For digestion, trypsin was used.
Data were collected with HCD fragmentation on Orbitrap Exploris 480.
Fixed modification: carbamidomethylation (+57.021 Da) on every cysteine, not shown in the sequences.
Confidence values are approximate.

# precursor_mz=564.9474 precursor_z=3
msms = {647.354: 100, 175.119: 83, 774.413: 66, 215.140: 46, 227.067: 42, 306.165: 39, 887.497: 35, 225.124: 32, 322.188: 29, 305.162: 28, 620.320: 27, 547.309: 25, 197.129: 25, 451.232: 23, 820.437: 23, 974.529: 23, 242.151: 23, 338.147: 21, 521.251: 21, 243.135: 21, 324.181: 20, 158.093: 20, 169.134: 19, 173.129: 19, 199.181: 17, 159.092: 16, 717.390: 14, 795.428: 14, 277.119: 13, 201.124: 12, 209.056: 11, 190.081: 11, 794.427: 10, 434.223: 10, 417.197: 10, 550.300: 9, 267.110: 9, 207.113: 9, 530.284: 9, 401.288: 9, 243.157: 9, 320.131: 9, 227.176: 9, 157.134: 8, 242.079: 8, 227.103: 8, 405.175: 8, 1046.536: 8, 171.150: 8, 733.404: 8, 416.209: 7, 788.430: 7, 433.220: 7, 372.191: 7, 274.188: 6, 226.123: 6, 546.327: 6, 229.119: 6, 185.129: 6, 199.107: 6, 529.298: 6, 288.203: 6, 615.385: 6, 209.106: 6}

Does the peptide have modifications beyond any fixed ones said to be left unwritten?
Negative.

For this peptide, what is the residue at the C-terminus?
The residue is arginine (R).

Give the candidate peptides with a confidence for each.
EIFEQPESIVNTMR
ID confidence: 99%

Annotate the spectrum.
175.119: y1, 521.251: y4, 620.320: y5, 733.404: y6, 820.437: y7, 1046.536: y9, 243.135: b2, 158.093: y1-NH3, 225.124: b2-H2O, 372.191: b3-H2O, 215.140: a2

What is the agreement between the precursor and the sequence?
The computed m/z is 564.9469; the error is therefore +0.9 ppm.

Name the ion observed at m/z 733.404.
m/z 733.404 is labelled y6, which refers to the last 6 residues (IVNTMR), charge 1+.